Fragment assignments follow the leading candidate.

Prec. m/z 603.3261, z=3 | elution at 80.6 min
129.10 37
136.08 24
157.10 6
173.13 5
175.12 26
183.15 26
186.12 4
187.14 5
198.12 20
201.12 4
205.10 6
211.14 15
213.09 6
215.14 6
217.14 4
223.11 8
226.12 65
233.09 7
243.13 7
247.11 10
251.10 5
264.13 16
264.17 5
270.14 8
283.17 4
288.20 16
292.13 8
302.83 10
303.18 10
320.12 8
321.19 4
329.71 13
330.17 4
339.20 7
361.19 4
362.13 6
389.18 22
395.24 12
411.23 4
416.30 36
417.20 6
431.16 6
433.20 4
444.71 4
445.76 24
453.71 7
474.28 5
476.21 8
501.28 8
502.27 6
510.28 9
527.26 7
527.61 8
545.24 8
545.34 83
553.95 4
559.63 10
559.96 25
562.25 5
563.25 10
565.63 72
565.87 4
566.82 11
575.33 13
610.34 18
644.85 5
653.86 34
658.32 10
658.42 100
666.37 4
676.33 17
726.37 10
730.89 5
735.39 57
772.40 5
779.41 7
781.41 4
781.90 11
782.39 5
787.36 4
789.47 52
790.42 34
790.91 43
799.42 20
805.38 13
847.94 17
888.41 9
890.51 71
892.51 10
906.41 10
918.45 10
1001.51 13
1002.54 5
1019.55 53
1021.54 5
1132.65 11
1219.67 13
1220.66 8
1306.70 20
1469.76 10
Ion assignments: 175.12 = y1+; 288.20 = y2+; 416.30 = y3+; 545.34 = y4+; 658.42 = y5+; 329.71 = y5++; 789.47 = y6+; 395.24 = y6++; 890.51 = y7+; 445.76 = y7++; 1019.55 = y8+; 510.28 = y8++; 1132.65 = y9+; 566.82 = y9++; 1219.67 = y10+; 610.34 = y10++; 1306.70 = y11+; 653.86 = y11++; 1469.76 = y12+; 735.39 = y12++; 799.42 = y13++; 847.94 = y14++; 565.63 = y14+++; 211.14 = b2+; 339.20 = b3+; 502.27 = b4+; 676.33 = b6+; 918.45 = b8+; 264.17 = y4-H2O++; 1002.54 = y8-NH3+; 501.28 = y8-H2O++; 644.85 = y11-H2O++; 726.37 = y12-H2O++; 790.42 = y13-H2O++; 790.91 = y13-NH3++; 321.19 = b3-H2O+; 658.32 = b6-H2O+; 183.15 = a2+; 173.13 = int(SL-CO); 198.12 = int(PQ-CO); 201.12 = int(SL); 205.10 = int(TM-CO); 215.14 = int(LE-CO); 223.11 = int(YS-CO); 226.12 = int(PQ); 233.09 = int(TM); 243.13 = int(LE); 251.10 = int(YS); 264.13 = int(QY-CO); 292.13 = int(QY); 362.13 = int(ETM); 389.18 = int(PQY); 417.20 = int(SSLE); 476.21 = int(PQYS); 136.08 = immonium Y
Likeliest peptide: LPQYSSLETMLEKLR (prob. 99%)
Calculated mass: 1806.9550 Da; Precursor mass error: +0.8 ppm; Share of listed intensity explained: 77%; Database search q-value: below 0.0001; Precursor neutral mass: 1806.956 Da; Residues whose order the peaks leave open: none

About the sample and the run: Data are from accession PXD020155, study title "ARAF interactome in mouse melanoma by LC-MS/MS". The sample material stems from Mus musculus. Conditions of this sample: strain: NRAS-mutated mouse melanoma cells; material: cultured melanoma cells; medium: HAM F-12 with 10% fetal bovine serum; extract: anti-ARAF immunoprecipitation, on-bead tryptic digest. Enzyme used for proteolysis: trypsin. MS/MS on Q Exactive HF-X, fragmentation by HCD.